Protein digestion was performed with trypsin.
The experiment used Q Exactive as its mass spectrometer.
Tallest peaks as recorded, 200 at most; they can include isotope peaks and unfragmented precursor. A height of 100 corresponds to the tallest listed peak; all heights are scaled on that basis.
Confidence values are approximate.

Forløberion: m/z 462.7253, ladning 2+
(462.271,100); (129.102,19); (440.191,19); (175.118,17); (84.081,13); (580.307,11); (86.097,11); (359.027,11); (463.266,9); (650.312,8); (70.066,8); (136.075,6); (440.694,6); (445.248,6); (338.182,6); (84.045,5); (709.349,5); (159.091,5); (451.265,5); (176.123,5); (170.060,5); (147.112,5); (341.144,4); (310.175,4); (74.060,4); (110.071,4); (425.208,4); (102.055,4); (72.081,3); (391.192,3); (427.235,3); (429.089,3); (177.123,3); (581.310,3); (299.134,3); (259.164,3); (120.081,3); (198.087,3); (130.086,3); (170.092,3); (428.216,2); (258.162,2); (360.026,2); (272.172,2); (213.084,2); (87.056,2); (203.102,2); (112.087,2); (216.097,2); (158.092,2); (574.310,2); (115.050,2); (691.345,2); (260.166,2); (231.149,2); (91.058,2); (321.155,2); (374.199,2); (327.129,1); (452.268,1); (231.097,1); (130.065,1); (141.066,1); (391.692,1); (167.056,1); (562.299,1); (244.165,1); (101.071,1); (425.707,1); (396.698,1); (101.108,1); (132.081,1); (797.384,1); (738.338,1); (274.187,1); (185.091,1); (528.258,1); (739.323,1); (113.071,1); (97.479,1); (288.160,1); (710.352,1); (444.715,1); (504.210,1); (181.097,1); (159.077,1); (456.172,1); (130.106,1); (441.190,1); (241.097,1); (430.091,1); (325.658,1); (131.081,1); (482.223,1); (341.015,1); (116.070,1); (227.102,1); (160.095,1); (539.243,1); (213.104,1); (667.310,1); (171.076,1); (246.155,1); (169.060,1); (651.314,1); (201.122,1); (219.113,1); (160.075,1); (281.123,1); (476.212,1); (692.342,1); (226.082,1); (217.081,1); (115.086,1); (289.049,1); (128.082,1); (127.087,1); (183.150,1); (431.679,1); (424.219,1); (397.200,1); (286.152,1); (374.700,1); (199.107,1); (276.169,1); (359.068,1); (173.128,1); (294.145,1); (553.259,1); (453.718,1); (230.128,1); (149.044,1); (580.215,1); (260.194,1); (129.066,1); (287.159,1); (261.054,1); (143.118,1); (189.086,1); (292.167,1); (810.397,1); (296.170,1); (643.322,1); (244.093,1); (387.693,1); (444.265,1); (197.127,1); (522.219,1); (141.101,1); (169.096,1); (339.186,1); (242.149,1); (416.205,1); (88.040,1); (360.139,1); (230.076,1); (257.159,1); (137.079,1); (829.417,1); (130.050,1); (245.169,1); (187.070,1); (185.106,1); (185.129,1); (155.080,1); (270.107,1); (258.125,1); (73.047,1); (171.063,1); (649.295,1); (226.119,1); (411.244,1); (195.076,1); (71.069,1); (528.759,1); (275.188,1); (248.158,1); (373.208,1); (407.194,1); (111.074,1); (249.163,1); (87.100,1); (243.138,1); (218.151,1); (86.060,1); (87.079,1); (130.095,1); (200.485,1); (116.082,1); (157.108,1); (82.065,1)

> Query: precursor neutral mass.
Using (m/z − 1.00728) × 2, the mass is 923.436 Da.

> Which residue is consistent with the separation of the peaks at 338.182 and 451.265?
The spacing comes out at 113.083. That corresponds to leucine or isoleucine (L/I), residue mass 113.084.

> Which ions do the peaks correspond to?
- 175.118: y1+
- 338.182: y2+
- 451.265: y3+
- 580.307: y4+
- 709.349: y5+
- 810.397: y6+
- 115.050: b2+
- 216.097: b3+
- 157.108: y1-H2O+
- 158.092: y1-NH3+
- 321.155: y2-NH3+
- 562.299: y4-H2O+
- 691.345: y5-H2O+
- 396.698: y6-H2O++
- 425.208: y7-H2O++
- 198.087: b3-H2O+
- 327.129: b4-H2O+
- 456.172: b5-H2O+
- 87.056: a2+
- 453.718: p-H2O++
- 360.139: int(TEE)
- 74.060: imm T
- 84.045: imm E-H2O
- 86.097: imm L/I
- 102.055: imm E
- 112.087: imm R-NH3
- 136.075: imm Y
- 87.100: imm L/I isotope
- 137.079: imm Y isotope
- 176.123: y1+ isotope
- 339.186: y2+ isotope
- 397.200: y6-H2O++ isotope
- 425.707: y7-H2O++ isotope
- 452.268: y3+ isotope
- 581.310: y4+ isotope
- 692.342: y5-H2O+ isotope
- 710.352: y5+ isotope

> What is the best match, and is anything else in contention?
#1 GGTEEIYR (prob. 99%)

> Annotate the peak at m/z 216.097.
Peak m/z 216.097 -> b3+: the first 3 residues (GGT), charge 1+.

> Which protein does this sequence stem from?
E3 ubiquitin-protein ligase DMA1 (DMA1, P38823), residues 278 to 285; it is shared, with other genes numbering 1.